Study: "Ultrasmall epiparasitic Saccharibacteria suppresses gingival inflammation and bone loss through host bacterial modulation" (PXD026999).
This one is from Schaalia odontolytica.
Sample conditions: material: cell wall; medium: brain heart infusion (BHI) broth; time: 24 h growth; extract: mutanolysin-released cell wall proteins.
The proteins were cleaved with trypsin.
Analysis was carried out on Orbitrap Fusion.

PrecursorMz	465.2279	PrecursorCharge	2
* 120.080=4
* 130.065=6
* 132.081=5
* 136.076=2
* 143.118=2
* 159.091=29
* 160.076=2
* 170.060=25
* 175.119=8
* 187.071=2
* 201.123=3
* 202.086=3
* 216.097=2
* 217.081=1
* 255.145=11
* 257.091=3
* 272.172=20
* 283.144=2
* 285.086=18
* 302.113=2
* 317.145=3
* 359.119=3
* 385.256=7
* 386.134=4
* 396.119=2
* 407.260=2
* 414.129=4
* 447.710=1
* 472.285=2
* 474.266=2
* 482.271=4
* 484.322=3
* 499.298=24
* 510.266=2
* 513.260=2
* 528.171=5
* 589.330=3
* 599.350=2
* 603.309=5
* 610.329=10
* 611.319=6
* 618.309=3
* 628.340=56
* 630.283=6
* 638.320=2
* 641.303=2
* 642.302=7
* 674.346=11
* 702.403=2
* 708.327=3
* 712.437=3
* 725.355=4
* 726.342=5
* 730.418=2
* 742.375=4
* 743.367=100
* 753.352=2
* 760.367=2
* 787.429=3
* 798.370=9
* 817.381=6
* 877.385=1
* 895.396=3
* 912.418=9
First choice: WDENLPR (confident)
Modified residues: none
Elemental formula: C41H60N12O13
Monoisotopic mass: 928.4403 Da
Precursor error: +1.0 ppm
Intensity explained: 60%
Bond coverage: 6 of 6
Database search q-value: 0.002
Termini: one end was not made by the enzyme
Order not shown by the fragments: none
Interpreted peaks: 175.119 = y1, 272.172 = y2, 385.256 = y3, 499.298 = y4, 628.340 = y5, 743.367 = y6, 302.113 = b2, 255.145 = y2-NH3, 482.271 = y4-NH3, 610.329 = y5-H2O, 611.319 = y5-NH3, 725.355 = y6-H2O, 726.342 = y6-NH3, 528.171 = b4-NH3, 359.119 = internal-DEN, 159.091 = W immonium